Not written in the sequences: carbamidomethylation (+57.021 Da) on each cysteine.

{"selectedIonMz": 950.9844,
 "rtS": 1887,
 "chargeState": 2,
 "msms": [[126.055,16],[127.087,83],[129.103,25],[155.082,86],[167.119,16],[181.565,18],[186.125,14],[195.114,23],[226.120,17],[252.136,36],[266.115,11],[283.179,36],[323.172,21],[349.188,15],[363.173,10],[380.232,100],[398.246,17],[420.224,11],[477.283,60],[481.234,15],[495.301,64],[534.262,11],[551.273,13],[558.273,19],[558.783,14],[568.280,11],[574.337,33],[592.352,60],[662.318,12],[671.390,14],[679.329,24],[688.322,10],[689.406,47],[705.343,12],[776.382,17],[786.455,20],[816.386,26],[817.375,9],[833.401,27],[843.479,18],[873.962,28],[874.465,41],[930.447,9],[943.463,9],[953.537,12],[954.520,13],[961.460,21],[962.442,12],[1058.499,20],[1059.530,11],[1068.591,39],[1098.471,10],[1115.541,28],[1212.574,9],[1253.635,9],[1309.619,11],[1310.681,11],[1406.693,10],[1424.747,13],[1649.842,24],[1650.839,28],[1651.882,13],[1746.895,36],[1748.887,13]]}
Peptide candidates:
1. GPPPQGGNQPQGPPPPPGKP (confidence 0.98)
Modified residues: none
Theoretical neutral mass: 1899.9591 Da
Share of listed intensity explained: 76%
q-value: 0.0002
Residues whose order the peaks leave open: G1-P2, P17-P20
Ion assignments: 398.246 (y4+), 495.301 (y5+ +P), 592.352 (y6+ +P), 689.406 (y7+ +P), 786.455 (y8+ +P), 843.479 (y9+ +G), 1068.591 (y11+ +PQ), 1310.681 (y13+ +NQ), 1424.747 (y15+ +GG), 1649.842 (y17+ +PQ), 1746.895 (y18+ +P), 873.962 (y18++), 155.082 (b2+ +GP), 252.136 (b3+ +P), 349.188 (b4+ +P), 534.262 (b6+ +QG), 705.343 (b8+ +GN), 833.401 (b9+ +Q), 930.447 (b10+ +P), 1058.499 (b11+ +Q), 1115.541 (b12+ +G), 1212.574 (b13+ +P), 1309.619 (b14+ +P), 1406.693 (b15+ +P), 283.179 (y3-H2O+), 380.232 (y4-H2O+), 954.520 (y10-NH3+), 688.322 (b8-NH3+), 127.087 (a2+), 167.119 (int. PP-CO), 186.125 (int. GK), 195.114 (int. PP), 226.120 (int. PQ), 323.172 (int. PPQ), 420.224 (int. PPPQ), 477.283 (int. PPPGK), 574.337 (int. PPPPGK), 874.465 (y18++ 13C), 1650.839 (y17+ 13C)

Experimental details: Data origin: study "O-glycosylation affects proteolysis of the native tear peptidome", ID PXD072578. Organism: Homo sapiens. Experimental condition: material: tear fluid; extract: endogenous peptides (10 kDa filtrate). No protease step here; the peptides were measured undigested. Note that the data were acquired on Orbitrap Eclipse with HCD fragmentation.